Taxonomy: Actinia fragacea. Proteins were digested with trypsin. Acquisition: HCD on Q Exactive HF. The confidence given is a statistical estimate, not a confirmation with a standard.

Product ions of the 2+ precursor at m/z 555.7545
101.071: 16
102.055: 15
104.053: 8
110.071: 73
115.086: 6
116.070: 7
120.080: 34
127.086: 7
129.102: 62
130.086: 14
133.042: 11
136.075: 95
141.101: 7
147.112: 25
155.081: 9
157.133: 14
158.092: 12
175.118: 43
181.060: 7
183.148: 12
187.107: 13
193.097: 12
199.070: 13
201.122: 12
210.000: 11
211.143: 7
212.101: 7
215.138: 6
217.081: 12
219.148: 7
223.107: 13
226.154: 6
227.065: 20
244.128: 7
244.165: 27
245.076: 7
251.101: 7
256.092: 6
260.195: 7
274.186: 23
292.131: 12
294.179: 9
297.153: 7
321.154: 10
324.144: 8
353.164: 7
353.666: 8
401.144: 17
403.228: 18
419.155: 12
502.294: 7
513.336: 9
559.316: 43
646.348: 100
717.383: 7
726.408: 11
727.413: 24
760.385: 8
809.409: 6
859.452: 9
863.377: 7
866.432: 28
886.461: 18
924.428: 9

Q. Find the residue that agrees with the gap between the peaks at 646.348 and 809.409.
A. The two peaks differ by 163.061; this matches tyrosine (Y), residue mass 163.063.

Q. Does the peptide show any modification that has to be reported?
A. No modifications to list.

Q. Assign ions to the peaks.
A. 102.055 = a1; 136.075 = imm Y; 158.092 = y1-NH3; 175.118 = y1; 217.081 = a2; 227.065 = b2-H2O; 244.128 = internal SGV; 245.076 = b2; 274.186 = y2; 403.228 = y3; 502.294 = y4; 559.316 = y5; 646.348 = y6; 809.409 = y7; 866.432 = y8

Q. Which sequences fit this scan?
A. EDGYSGVEVR, probability 99%